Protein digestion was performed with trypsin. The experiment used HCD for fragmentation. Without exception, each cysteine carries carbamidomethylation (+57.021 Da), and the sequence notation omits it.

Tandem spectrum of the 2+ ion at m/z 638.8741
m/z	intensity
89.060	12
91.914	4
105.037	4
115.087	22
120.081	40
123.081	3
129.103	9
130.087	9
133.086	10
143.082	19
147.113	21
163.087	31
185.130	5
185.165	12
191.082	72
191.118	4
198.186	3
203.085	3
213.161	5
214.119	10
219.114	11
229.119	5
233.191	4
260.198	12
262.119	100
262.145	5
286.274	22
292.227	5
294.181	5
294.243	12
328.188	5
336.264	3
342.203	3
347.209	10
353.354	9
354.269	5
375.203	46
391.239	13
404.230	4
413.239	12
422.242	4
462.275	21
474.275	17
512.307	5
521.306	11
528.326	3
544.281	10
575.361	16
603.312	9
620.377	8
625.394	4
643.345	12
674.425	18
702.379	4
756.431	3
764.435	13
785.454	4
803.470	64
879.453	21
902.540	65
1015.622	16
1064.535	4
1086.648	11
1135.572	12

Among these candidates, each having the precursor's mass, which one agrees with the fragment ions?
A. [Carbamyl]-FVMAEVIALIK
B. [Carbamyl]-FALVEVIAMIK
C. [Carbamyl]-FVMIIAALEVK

Answer: B ([Carbamyl]-FALVEVIAMIK). Count of matched b and y ions: 4 for A, 16 for B and 3 for C.

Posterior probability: 0.99
Annotated peaks: {"120.08": "imm F", "129.10": "y1-H2O", "130.09": "y1-NH3", "147.11": "y1", "163.09": "a1", "185.13": "internal-AL", "185.17": "internal-LV-CO", "191.08": "b1", "203.09": "internal-AM", "213.16": "internal-LV", "229.12": "internal-VE", "260.20": "y2", "262.12": "b2", "328.19": "internal-VEV", "342.20": "internal-LVE", "347.21": "a3", "375.20": "b3", "391.24": "y3", "413.24": "internal-ALVE", "462.28": "y4", "474.28": "b4", "575.36": "y5", "603.31": "b5", "674.43": "y6", "702.38": "b6", "785.45": "y7-H2O", "803.47": "y7", "902.54": "y8", "1015.62": "y9", "1086.65": "y10"}